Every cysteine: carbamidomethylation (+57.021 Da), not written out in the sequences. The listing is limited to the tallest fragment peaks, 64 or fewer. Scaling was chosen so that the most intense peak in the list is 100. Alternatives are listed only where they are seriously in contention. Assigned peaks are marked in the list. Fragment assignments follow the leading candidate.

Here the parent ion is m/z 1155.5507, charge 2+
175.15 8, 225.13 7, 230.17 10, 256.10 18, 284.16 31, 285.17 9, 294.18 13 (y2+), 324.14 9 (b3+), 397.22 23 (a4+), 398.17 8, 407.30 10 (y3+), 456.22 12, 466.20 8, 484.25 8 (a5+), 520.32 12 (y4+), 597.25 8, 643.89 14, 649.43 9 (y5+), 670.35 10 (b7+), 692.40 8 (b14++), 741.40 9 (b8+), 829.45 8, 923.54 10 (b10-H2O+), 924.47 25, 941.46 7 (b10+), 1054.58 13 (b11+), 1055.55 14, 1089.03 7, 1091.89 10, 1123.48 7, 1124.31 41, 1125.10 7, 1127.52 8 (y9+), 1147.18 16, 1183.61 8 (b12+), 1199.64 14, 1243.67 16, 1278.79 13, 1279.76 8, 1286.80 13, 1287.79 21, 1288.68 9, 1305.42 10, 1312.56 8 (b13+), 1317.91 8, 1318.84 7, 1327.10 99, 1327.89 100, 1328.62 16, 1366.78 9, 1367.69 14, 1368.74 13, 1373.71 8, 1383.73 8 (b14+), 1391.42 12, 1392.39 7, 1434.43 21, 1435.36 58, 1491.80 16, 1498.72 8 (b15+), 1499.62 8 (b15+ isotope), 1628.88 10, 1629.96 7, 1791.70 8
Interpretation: HGETSASASLLEEADYELLM(+15.99)K (probable, 90%)
Formula: C98H156N24O38S; Calculated mass: 2309.0733 Da; Precursor mass error: +5.9 ppm; Source protein: Titin (TTN, Q8WZ42); Taxon: Homo sapiens; Neutral mass: 2309.087 Da; Order not shown by the fragments: H1-E3, T4-S7, S9-L10, M20-K21

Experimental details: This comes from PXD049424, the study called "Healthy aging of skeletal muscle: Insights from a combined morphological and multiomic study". Biological source: Homo sapiens. Conditions of this sample: material: skeletal muscle biopsy; clinical group: healthy (no neuromuscular disorder); extract: whole tissue protein lysate, tryptic digest. The protein sample was treated with trypsin for digestion. Fragmentation was carried out by HCD, with Orbitrap Fusion Lumos as the instrument. Fragment m/z values are accurate only to about 0.5.